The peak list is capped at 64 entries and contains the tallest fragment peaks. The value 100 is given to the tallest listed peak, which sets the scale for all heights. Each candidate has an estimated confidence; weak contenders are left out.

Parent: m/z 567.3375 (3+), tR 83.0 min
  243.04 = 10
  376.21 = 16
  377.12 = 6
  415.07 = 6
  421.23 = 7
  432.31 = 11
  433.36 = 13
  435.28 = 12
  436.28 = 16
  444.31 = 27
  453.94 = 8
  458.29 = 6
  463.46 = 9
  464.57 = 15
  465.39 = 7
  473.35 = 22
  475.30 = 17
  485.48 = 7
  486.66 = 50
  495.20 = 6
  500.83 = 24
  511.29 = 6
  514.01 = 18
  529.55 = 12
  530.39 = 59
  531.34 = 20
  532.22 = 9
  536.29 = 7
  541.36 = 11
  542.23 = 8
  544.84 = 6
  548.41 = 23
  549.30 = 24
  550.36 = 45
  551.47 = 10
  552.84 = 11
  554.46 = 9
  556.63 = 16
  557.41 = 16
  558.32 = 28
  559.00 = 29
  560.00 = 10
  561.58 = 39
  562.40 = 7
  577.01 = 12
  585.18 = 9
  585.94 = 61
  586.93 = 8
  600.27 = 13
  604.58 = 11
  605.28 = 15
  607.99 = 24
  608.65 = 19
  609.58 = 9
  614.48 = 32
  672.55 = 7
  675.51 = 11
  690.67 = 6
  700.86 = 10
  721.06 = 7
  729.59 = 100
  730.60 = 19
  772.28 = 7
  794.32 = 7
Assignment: LEGGEVDLK[TMT6plex]GPK[TMT6plex]
Match confidence: 99%
Competing matches: none
Mods: a TMT 6/10/11-plex tag on K9 and a TMT 6/10/11-plex tag on K12
Molecular formula: C70[13C]8H132N16[15N]2O23
Mass error: -0.9 ppm
Backbone bonds with an ion: 9 of 11
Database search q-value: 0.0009
Source protein: Neuroblast differentiation-associated protein AHNAK (AHNAK, Q09666)
Stretches of unproven order: D7-K9
Matched peaks:
ion	m/z
y1 +K[TMT6plex]	376.21
y2 +P	473.35
y3 +G	530.39
y6++ +DLK[TMT6plex]	558.32
y7++ +V	607.99
y8++ +E	672.55
y9++ +G	700.86
y10++ +G	729.59
y10+++	486.66
y11++ +E	794.32
b2 +LE	243.04
b6	585.18
b9++ +DLK[TMT6plex]	585.94
b10++ +G	614.48
a5	458.29
p-H2O+++	561.58
y1 isotope	377.12
y3 isotope	531.34

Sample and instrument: The origin of the sample is Homo sapiens. The proteins were cleaved with trypsin. MS instrument: Orbitrap Fusion | fragmentation: CID. Expect fragment mass errors of up to 0.5 m/z.